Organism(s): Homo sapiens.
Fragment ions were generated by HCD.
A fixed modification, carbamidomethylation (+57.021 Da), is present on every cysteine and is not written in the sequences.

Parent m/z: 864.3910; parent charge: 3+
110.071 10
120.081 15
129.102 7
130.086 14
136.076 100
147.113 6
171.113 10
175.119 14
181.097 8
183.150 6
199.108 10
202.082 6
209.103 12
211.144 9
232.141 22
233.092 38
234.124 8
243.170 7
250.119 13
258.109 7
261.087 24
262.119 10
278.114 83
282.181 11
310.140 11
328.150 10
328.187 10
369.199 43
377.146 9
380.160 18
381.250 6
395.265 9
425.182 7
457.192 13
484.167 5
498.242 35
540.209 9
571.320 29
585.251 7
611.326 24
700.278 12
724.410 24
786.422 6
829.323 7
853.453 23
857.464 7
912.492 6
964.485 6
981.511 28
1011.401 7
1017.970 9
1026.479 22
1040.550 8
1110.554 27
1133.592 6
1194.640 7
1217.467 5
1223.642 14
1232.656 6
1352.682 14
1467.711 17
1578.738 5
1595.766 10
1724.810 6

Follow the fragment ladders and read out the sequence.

With m/z 864.3910 and charge 3+, the precursor has a neutral mass of 2590.151 Da.

y series, C-terminal residue first, counted from water plus a proton (19.018):
y1 175.119: +156.101 = R
y2 232.141: +57.022 = G
y3 369.199: +137.058 = H
y4 498.242: +129.043 = E
y5 611.326: +113.084 = L/I
y6 724.410: +113.084 = L/I
y7 853.453: +129.043 = E
y8 981.511: +128.058 = Q
y9 1110.554: +129.043 = E
y10 1223.642: +113.088 = L/I
y11 1352.682: +129.040 = E
y12 1467.711: +115.029 = D
y13 1595.766: +128.055 = Q
y14 1724.810: +129.044 = E
MH+ minus the last y ion: 866.35 = an unresolved gap

Reading from the N-terminal end, the b series starts at a proton (1.007):
b2 278.114: +277.107 = a mass that would fit N + Y
b3 425.182: +147.068 = F
b4 540.209: +115.027 = D

b 540.209 plus y 1724.810 differs from the neutral mass plus two protons by 327.15 = an unresolved gap

Reading, N- to C-terminus: [277.107]FD[327.15]EQDELEQELLEHGR (unresolved stretches are given as masses). Each L may be isoleucine.

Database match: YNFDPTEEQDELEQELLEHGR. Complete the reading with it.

277.107: YN, 277.106 by calculation
327.15: PTE, 327.143 by calculation
Calculated mass 2590.146 Da; observed 2590.151 Da.

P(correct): 0.99
Peaks accounted for:
imm(H)	110.071
imm(F)	120.081
imm(Y)	136.076
internal PT-CO	171.113
y1	175.119
internal PT-H2O	181.097
internal PT	199.108
y2	232.141
internal NF-CO	234.124
a2	250.119
internal EQ	258.109
b2-NH3	261.087
internal NF	262.119
b2	278.114
internal PTE-H2O	310.140
internal PTE	328.150
y3	369.199
internal NFD	377.146
b3	425.182
internal PTEE	457.192
y4	498.242
b4	540.209
internal PTEEQ	585.251
y5	611.326
internal PTEEQD	700.278
y6	724.410
y7	853.453
y8-NH3	964.485
y8	981.511
y17-NH3(2+)	1017.970
y17(2+)	1026.479
y9	1110.554
y10	1223.642
y11	1352.682
y12	1467.711
y13-NH3	1578.738
y13	1595.766
y14	1724.810